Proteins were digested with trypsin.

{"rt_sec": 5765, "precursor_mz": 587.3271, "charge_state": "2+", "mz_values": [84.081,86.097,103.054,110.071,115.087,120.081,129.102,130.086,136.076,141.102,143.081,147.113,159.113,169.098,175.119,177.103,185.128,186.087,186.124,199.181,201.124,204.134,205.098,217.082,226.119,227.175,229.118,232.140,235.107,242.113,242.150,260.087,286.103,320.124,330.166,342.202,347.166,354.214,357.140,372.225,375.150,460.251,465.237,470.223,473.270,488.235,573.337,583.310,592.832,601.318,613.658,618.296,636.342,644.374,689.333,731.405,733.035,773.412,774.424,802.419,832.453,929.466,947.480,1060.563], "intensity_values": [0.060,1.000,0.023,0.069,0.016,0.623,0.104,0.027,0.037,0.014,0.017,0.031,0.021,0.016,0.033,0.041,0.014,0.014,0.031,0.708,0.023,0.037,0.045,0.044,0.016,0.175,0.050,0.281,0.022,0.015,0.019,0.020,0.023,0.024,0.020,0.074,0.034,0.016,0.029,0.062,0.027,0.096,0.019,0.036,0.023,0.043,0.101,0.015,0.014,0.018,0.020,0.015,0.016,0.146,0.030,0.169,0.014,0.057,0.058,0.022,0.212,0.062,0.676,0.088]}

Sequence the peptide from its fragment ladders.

The precursor at m/z 587.3271, charge 2+, has a neutral mass of 1172.640 Da.

We read the y series from the C-terminus, starting from water plus a proton (19.018):
y1 175.119: +156.101 = R
y2 232.140: +57.021 = G
y3 347.166: +115.026 = D
y4 460.251: +113.085 = L/I
y5 573.337: +113.086 = L/I
y6 644.374: +71.037 = A
y7 731.405: +87.031 = S
y8 832.453: +101.048 = T
y9 947.480: +115.027 = D
y10 1060.563: +113.083 = L/I
Going from the last y ion to the whole peptide (MH+): 113.08 = L/I

b-ion series, N-terminus onward, starting at 1.007 (a proton):
b2 227.175: +226.168 = tentatively L/I + L/I
b3 342.202: +115.027 = D
b 601.318: +259.116 = a gap (could be C(+57.02) + V, or K + M, or M + Q, in either order)

Calculated mass 1172.640 Da; matched peptide IIDTSAIIDGR. Caveat: nothing in these steps tells L from I.

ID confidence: confident
Peak assignments: y1 (175.119), y2 (232.140), y3 (347.166), y4 (460.251), y5 (573.337), y6 (644.374), y7 (731.405), y8 (832.453), y9 (947.480), y10 (1060.563), b2 (227.175), b3 (342.202), b6 (601.318), y9-H2O (929.466), y9-H2O^2+ (465.237), b6-H2O (583.310), a2 (199.181), internal AI (185.128), internal ID-CO (201.124), internal DT (217.082), internal ID (229.118), internal IDT (330.166), internal DTSA (375.150), imm. L/I (86.097)